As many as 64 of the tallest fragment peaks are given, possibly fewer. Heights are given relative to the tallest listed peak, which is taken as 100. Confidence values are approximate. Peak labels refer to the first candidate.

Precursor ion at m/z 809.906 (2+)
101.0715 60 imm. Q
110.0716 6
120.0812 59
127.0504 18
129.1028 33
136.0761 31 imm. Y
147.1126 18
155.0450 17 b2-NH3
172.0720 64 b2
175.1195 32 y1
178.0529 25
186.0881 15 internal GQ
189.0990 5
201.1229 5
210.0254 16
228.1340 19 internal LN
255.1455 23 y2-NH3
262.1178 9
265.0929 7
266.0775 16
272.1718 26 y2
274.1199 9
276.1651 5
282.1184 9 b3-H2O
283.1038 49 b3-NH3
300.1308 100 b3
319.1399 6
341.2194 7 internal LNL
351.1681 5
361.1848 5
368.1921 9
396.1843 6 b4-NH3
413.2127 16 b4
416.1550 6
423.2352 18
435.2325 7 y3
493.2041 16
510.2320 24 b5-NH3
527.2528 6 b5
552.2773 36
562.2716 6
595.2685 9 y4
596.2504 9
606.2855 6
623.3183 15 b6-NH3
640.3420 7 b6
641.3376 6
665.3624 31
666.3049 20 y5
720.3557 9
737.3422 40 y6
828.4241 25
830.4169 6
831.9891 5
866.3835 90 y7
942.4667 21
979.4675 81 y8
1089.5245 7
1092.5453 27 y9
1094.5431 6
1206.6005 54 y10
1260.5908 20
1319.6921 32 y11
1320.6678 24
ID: NGQLNLIEAAC[+57.0215]YPR
ID confidence: 0.99
Modified residues: carbamidomethylation on C11
Chemical formula: C69H111N21O22S
Matched intensity: 63%
Cleavages seen: 12 of 13
Protein's organism: Homo sapiens
Measured neutral mass: 1617.797 Da

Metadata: The sample material stems from Homo sapiens. Sample details: material: colon tissue; method: LC-MS/MS, Q Exactive HF. Proteins were subjected to digestion with trypsin. How were the ions fragmented? By HCD.